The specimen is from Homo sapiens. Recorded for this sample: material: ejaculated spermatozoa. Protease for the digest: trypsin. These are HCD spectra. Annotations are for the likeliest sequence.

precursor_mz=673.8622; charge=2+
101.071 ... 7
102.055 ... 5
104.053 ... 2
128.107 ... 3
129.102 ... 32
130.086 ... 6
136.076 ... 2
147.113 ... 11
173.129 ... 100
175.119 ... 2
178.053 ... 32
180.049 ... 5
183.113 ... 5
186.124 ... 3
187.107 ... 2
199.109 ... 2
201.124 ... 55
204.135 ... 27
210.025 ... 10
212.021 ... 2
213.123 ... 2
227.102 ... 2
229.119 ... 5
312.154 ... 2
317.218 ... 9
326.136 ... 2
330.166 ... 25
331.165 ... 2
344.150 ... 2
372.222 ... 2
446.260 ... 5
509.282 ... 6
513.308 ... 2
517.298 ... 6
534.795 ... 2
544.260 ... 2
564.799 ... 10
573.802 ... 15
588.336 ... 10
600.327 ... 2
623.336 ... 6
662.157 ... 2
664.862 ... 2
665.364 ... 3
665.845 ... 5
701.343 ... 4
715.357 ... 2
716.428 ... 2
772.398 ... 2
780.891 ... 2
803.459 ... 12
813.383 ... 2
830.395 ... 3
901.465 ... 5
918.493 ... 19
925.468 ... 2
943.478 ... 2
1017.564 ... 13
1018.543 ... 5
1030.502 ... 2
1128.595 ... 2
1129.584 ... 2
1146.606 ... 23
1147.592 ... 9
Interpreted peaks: 147.113 [y1 +K], 204.135 [y2 +G], 317.218 [y3 +I], 446.260 [y4 +E], 517.298 [y5 +A], 588.336 [y6 +A], 716.428 [y7 +K], 803.459 [y8 +S], 918.493 [y9 +D], 1017.564 [y10 +V], 509.282 [y10^2], 1146.606 [y11 +E], 573.802 [y11^2], 623.336 [y12^2 +V], 201.124 [b2 +TV], 330.166 [b3 +E], 544.260 [b5 +VD], 901.465 [b9], 1030.502 [b10 +E], 129.102 [y1-H2O], 130.086 [y1-NH3], 186.124 [y2-H2O], 187.107 [y2-NH3], 1128.595 [y11-H2O], 1129.584 [y11-NH3], 564.799 [y11-H2O^2], 183.113 [b2-H2O], 312.154 [b3-H2O], 173.129 [a2], 664.862 [precursor-H2O^2], 229.119 [internal-VE], 102.055 [E immonium], 665.364 [precursor-H2O^2 M+1]
Match: TVEVDSKAAEIGK (99%)
Precursor error: +0.7 ppm; Source protein: Cylicin-2 (CYLC2, Q14093); Species: Homo sapiens; Order taken from the database: none